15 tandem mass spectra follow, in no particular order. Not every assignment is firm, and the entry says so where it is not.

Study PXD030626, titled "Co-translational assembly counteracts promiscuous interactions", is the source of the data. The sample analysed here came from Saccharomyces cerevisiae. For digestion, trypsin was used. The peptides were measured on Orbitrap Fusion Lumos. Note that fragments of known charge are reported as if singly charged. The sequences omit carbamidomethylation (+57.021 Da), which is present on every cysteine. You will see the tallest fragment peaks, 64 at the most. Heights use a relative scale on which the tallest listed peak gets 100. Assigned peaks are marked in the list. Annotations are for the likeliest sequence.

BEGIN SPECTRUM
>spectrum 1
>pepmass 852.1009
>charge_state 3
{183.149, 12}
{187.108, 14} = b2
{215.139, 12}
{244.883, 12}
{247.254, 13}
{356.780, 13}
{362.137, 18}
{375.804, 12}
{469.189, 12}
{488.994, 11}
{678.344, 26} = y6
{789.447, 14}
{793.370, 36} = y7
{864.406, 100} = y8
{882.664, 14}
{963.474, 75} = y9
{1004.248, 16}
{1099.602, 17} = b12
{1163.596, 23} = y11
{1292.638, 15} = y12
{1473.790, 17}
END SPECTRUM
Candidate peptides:
1. VSVSGGSLIDALYESLVADESLSSR (prob. 0.90)
Formula: C109H180N28O42
Monoisotopic mass: 2553.2810 Da
Intensity explained: 63%
Cleavages seen: 8 of 24
Protein match: 6-phosphogluconolactonase 3 (SOL3, P38858)

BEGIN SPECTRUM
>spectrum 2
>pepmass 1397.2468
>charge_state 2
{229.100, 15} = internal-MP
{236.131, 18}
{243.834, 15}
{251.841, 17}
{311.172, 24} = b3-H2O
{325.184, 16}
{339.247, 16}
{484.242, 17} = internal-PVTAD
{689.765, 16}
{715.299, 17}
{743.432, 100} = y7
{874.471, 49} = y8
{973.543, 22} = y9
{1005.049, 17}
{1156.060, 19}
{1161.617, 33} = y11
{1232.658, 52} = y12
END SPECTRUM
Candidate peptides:
1. QTVLFFQNTLQQIATSVMPVTADLK (prob. 0.60)
2. anything else (prob. 0.40)

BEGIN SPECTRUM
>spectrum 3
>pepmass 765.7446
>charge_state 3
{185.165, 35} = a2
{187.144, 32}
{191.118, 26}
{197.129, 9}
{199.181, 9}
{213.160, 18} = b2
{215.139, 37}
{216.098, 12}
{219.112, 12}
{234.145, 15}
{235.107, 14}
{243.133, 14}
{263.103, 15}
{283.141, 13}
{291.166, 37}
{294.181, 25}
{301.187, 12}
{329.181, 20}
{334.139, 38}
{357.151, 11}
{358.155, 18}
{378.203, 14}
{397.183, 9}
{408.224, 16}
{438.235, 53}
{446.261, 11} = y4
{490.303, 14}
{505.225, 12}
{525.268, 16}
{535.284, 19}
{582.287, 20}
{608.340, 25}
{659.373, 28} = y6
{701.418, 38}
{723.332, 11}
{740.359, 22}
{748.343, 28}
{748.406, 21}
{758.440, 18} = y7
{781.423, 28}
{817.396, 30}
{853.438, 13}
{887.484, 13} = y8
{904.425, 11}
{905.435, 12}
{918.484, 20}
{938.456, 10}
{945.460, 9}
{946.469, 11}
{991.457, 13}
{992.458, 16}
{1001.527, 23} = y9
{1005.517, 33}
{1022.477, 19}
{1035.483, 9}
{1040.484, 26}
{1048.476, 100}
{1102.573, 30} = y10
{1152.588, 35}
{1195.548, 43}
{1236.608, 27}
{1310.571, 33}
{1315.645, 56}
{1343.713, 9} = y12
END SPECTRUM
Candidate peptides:
1. IVPNANTLELQTNEVNVDAIK (prob. 0.90)
Formula: C99H167N27O35
Monoisotopic mass: 2294.2118 Da
Intensity explained: 13%
Cleavages seen: 8 of 20
Protein match: ATP-dependent RNA helicase DBP5 (DBP5, P20449)

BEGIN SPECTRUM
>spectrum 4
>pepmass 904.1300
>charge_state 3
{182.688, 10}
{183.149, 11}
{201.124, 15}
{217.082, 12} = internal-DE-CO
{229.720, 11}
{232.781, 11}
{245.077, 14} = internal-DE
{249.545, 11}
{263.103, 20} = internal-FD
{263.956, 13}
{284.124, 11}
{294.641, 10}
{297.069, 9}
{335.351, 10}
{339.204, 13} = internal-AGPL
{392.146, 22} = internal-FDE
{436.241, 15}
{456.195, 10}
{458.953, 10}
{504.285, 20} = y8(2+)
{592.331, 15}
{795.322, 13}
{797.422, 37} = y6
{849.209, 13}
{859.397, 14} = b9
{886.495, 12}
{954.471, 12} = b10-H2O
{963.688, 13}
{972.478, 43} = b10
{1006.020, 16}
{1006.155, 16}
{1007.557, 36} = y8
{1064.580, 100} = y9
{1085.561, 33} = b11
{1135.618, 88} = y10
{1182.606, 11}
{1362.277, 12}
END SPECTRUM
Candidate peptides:
1. VFGPGASQDLIFDEVAGPLFQDFIK (prob. 0.90)
Formula: C128H188N28O37
Monoisotopic mass: 2709.3690 Da
Intensity explained: 62%
Cleavages seen: 7 of 24
Protein match: Kinesin-like protein CIN8 (CIN8, P27895)

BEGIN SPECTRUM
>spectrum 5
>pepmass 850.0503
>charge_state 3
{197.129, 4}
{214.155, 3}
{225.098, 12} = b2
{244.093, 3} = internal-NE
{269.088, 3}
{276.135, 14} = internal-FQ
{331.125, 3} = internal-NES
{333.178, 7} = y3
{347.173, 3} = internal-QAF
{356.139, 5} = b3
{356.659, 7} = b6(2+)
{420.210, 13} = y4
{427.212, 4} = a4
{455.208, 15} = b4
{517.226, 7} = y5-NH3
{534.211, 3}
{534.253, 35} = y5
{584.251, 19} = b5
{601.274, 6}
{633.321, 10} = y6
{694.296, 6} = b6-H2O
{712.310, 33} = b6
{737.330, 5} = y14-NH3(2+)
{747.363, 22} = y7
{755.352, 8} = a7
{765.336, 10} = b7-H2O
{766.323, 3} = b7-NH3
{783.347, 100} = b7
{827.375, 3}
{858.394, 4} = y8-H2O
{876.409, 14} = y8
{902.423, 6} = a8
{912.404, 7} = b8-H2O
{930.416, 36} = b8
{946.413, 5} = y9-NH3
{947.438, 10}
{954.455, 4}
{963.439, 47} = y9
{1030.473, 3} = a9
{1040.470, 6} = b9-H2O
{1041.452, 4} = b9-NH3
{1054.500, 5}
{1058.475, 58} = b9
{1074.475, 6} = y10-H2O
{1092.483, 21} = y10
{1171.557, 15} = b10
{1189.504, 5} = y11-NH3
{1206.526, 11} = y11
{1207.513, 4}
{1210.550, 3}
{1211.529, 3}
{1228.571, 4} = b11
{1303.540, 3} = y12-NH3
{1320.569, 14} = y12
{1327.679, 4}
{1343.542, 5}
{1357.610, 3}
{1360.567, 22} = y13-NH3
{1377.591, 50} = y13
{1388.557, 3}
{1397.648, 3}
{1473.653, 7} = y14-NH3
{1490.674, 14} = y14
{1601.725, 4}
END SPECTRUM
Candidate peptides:
1. HSMVEQAFQIGNNESENVNSGEK (prob. 0.99)
Formula: C104H162N32O41S
Monoisotopic mass: 2547.1296 Da
Intensity explained: 90%
Cleavages seen: 19 of 22
Protein match: Myosin tail region-interacting protein MTI1 (BBC1, P47068)

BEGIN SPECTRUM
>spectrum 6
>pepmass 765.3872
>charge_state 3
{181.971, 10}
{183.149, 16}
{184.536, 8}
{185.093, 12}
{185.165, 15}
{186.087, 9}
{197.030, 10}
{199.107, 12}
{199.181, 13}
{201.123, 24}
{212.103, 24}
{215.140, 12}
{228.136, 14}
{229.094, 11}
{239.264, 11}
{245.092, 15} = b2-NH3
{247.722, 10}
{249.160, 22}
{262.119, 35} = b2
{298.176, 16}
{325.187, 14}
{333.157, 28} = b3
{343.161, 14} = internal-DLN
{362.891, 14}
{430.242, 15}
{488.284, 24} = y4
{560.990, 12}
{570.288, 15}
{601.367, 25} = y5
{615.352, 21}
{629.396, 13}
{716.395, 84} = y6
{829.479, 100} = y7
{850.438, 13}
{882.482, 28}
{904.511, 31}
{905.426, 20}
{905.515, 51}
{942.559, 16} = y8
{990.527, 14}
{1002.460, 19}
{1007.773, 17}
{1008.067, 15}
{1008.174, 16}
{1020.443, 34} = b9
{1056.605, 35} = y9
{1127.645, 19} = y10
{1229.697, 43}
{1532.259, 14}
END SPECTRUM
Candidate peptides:
1. FNALDTDWGFANLIDLNNLK (prob. 0.99)
Formula: C105H156N26O32
Monoisotopic mass: 2293.1379 Da
Intensity explained: 40%
Cleavages seen: 10 of 19
Protein match: Ubiquitin carboxyl-terminal hydrolase 15 (UBP15, P50101)

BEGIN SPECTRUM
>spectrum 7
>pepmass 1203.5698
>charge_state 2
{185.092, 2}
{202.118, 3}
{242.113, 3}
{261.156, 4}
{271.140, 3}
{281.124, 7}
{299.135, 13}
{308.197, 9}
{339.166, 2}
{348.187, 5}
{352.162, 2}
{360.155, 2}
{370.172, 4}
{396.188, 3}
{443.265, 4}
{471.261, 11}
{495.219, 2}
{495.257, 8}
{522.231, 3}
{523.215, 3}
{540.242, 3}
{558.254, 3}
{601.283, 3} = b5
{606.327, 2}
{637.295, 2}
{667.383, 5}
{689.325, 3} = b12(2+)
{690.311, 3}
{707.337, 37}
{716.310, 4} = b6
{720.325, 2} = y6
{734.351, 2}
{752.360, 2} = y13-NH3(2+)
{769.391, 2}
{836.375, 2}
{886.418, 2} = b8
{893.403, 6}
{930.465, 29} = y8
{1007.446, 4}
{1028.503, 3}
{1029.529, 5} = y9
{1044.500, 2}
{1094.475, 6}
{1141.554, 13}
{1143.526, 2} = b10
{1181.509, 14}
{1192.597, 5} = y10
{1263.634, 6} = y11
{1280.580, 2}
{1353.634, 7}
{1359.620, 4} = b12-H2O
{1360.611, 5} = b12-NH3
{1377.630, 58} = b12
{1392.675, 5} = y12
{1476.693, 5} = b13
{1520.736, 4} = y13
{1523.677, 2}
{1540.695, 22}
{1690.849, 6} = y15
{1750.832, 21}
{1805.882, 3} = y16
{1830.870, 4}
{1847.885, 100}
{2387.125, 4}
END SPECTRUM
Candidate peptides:
1. KEDLDDGLQEAYVPINENSTR (prob. 0.90)
Formula: C101H160N28O40
Monoisotopic mass: 2405.1347 Da
Intensity explained: 30%
Cleavages seen: 9 of 20
Protein match: Probable ATP-dependent RNA helicase DHR1 (ECM16, Q04217)

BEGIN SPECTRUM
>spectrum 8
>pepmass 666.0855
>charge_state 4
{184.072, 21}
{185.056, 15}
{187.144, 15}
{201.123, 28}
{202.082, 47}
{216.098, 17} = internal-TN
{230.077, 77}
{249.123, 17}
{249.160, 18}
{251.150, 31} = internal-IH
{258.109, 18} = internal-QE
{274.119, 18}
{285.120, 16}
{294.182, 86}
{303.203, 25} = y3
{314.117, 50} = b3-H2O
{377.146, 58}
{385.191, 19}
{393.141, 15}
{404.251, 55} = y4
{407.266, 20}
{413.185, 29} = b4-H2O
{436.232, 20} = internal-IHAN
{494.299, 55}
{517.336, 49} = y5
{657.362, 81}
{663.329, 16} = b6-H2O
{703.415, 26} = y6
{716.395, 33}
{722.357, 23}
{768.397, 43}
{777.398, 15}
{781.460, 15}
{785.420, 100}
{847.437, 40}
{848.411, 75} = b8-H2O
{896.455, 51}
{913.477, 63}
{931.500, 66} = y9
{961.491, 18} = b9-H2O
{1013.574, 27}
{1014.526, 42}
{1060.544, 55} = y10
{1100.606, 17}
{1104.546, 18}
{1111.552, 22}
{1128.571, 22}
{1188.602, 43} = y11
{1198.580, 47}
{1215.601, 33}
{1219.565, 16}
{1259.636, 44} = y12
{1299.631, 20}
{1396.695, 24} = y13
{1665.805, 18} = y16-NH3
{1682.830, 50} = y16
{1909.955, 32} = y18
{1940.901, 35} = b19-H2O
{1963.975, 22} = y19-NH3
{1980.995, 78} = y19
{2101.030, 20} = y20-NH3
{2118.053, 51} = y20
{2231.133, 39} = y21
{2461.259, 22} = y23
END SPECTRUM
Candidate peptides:
1. EAMVIHANIATNHAQEGGNWLTGVK (prob. 0.99)
Formula: C115H181N35O36S
Monoisotopic mass: 2660.3129 Da
Intensity explained: 45%
Cleavages seen: 15 of 24
Protein match: Protein transport protein SEC31 (SEC31, P38968)

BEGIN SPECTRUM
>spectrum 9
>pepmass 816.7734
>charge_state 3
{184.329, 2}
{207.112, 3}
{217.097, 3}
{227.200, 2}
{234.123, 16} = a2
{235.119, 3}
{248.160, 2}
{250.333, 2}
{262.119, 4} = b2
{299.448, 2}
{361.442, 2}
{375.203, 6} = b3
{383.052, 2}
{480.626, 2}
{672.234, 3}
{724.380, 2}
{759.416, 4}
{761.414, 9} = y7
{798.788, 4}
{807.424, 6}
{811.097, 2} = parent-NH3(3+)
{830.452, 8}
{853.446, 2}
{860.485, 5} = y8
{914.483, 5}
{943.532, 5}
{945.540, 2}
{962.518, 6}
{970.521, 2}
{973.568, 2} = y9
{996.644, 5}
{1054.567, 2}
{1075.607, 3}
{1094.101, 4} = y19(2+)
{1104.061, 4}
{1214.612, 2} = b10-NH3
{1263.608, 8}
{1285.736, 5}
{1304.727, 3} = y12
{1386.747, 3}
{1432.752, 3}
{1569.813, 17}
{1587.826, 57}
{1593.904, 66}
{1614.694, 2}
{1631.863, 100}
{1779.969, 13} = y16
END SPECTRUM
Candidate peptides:
1. NFLFFPHLQSPFLVGQTQLSK (prob. 0.90)
Formula: C118H174N28O29
Monoisotopic mass: 2447.3002 Da
Intensity explained: 16%
Cleavages seen: 7 of 20
Protein match: 60S ribosome subunit biogenesis protein NOP8 (NOP8, Q08287)

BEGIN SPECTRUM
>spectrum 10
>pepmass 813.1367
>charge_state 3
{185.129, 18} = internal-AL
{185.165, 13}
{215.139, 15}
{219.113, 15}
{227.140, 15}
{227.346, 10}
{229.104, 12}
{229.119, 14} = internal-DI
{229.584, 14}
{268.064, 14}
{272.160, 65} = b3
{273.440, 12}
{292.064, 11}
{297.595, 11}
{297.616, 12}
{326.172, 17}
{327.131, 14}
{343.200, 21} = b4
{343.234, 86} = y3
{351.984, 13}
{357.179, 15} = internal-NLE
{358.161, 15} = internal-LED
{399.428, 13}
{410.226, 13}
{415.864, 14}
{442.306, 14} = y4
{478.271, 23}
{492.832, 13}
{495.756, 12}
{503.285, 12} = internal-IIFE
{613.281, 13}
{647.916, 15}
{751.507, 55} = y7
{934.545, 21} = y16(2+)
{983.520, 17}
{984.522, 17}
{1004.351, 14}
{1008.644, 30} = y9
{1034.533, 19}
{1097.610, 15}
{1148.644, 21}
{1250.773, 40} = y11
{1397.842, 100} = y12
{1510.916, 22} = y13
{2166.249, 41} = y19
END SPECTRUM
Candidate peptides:
1. SALANLEDIIFEIEKPLVVPVK (prob. 0.90)
Formula: C114H189N25O33
Monoisotopic mass: 2436.3880 Da
Intensity explained: 58%
Cleavages seen: 10 of 21
Protein match: Exosome complex exonuclease RRP6 (RRP6, Q12149)

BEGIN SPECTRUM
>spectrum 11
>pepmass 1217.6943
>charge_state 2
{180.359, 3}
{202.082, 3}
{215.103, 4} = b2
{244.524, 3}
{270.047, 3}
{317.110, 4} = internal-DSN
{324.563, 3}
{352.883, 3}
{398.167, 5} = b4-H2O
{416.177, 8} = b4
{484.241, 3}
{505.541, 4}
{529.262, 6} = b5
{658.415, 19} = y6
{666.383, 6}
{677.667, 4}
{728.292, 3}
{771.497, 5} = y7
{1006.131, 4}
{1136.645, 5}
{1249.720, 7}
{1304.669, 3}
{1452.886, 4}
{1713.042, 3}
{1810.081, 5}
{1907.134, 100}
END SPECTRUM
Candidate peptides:
1. VDSNIPPATSLVIENILPSLLTK (prob. 0.90)
Formula: C110H188N26O35
Monoisotopic mass: 2433.3730 Da
Intensity explained: 24%
Cleavages seen: 5 of 22
Protein match: Nucleolar pre-ribosomal-associated protein 1 (URB1, P34241)

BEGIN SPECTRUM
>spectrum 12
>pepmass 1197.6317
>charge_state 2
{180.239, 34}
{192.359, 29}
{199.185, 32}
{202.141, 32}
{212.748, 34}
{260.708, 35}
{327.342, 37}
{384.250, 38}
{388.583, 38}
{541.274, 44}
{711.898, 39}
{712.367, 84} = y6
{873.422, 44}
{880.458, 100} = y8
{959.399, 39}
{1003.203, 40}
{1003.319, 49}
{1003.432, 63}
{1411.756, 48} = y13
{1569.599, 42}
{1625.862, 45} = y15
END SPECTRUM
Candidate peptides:
1. SLSPGDIVDVTGIFLPAPYTGFK (prob. 0.60)
2. anything else (prob. 0.40)

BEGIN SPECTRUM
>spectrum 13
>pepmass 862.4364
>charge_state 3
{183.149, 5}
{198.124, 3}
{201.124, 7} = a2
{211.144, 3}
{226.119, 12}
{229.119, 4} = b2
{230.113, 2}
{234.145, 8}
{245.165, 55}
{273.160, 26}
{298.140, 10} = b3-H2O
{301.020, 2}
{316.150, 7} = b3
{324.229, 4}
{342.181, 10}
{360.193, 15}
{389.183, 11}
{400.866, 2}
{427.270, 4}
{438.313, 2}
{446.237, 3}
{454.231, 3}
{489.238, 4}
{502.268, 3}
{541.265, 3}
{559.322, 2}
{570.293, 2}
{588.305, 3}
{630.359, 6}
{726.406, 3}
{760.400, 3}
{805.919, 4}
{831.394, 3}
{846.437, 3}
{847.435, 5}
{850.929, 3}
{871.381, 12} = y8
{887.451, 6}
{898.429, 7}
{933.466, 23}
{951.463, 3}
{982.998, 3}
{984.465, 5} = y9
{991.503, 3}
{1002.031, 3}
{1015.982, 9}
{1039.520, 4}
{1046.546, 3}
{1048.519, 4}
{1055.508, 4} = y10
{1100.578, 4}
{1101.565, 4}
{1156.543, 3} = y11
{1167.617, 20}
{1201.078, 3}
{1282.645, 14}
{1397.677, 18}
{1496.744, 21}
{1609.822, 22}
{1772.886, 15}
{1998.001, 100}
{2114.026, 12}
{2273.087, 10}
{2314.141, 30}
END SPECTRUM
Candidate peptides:
1. DLSFPILISSDLQTAISNADSSYK (prob. 0.90)
Formula: C114H181N27O41
Monoisotopic mass: 2584.2908 Da
Intensity explained: 8%
Cleavages seen: 6 of 23
Protein match: Sulfite reductase [NADPH] subunit beta (MET5, P47169)

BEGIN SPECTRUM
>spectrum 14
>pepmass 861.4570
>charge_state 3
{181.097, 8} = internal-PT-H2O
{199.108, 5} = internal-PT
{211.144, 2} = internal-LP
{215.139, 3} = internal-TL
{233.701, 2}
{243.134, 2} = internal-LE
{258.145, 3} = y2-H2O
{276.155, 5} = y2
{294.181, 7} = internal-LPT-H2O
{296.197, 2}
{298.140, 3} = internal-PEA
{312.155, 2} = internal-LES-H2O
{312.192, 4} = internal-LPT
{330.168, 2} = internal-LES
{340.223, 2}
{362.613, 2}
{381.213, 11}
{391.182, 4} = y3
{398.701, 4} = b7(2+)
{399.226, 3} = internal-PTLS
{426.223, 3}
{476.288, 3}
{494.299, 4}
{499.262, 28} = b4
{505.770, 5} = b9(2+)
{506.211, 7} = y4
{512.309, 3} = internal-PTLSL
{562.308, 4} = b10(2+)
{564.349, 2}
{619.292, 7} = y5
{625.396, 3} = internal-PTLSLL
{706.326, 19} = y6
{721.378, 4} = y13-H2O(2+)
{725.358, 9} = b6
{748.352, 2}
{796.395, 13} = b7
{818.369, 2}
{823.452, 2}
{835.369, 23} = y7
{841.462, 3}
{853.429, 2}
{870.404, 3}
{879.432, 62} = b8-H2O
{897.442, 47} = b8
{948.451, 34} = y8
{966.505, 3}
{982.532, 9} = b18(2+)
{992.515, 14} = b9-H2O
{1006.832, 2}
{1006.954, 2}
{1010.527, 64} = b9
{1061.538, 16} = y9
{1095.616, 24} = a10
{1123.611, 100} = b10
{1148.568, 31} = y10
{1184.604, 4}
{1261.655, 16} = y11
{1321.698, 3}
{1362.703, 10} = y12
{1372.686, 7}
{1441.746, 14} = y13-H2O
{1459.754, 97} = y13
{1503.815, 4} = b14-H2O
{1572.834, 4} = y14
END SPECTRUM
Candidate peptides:
1. RINDPEATLLPTLSLLESLDDEK (prob. 0.99)
Formula: C112H188N28O41
Monoisotopic mass: 2581.3487 Da
Intensity explained: 92%
Cleavages seen: 17 of 22
Protein match: Protein SSD1 (SSD1, P24276)

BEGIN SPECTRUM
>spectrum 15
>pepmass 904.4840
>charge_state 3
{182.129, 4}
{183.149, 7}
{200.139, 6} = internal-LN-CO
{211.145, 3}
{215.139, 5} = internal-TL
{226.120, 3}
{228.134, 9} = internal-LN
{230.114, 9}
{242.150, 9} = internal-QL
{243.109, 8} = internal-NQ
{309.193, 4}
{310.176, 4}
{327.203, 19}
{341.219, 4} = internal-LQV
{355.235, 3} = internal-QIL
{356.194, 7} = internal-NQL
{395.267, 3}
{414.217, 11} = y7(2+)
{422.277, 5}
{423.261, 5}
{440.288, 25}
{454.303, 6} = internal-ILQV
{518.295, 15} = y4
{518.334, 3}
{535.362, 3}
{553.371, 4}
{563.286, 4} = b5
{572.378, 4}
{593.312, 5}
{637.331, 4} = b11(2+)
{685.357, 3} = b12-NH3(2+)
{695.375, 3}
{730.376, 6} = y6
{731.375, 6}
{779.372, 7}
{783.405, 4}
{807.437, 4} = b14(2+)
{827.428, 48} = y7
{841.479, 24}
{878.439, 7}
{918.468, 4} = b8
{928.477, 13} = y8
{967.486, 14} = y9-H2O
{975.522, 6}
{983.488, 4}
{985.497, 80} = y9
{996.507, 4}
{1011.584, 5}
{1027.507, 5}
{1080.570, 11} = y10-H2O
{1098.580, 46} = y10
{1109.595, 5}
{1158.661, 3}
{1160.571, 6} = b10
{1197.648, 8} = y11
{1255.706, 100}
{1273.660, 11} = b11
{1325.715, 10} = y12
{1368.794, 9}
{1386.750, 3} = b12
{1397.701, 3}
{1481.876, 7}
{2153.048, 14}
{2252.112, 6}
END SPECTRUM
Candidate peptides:
1. GKDYVNQLNQILQVLGTPPDETLR (prob. 0.99)
Formula: C119H195N33O39
Monoisotopic mass: 2710.4290 Da
Intensity explained: 52%
Cleavages seen: 12 of 23
Protein match: Mitogen-activated protein kinase SLT2/MPK1 (SLT2, Q00772)